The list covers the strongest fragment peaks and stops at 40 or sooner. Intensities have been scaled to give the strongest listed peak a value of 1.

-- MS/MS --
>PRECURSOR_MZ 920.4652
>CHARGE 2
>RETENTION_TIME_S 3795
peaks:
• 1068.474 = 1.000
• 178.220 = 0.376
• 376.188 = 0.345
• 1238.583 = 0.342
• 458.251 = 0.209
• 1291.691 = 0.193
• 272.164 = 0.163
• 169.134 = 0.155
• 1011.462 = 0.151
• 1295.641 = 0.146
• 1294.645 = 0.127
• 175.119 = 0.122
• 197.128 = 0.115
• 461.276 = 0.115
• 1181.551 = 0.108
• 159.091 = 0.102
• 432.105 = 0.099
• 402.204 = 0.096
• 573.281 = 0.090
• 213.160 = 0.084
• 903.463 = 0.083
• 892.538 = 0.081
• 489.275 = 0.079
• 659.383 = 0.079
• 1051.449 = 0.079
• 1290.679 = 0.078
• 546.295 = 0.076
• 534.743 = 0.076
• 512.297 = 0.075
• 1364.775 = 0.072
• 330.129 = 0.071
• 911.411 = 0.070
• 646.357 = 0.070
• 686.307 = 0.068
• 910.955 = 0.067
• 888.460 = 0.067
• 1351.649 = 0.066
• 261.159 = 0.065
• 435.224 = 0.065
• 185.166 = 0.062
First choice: IFDLIGLPPED(cam)DWPR
Probability: 40%
Alternative assignments: IFDLIGLPPE(cam)DDWPR (prob. 30%); another sequence or form (prob. 30%)
These differ only in where the modification sits.
Observed mass: 1838.916 Da
Peak assignments, assuming the first: 159.091 = immonium W | 175.119 = y1 | 261.159 = b2 | 376.188 = b3 | 458.251 = y3 | 461.276 = a4 | 489.275 = b4 | 534.743 = y8^2 | 573.281 = y4 | 659.383 = b6 | 1051.449 = y8-NH3 | 1068.474 = y8 | 1181.551 = y9 | 1238.583 = y10 | 1351.649 = y11

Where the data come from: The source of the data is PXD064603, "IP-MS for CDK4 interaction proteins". Sampled organism(s): Homo sapiens. Sample details: strain: HEK-293T; material: cells; genotype: Flag-CDK4 overexpression; treatment: anti-Flag immunoprecipitation; time: 48 h after transfection; extract: Flag M2-agarose pull-down, SDS-PAGE. The digestion used trypsin. Measured on Orbitrap Fusion Lumos (HCD).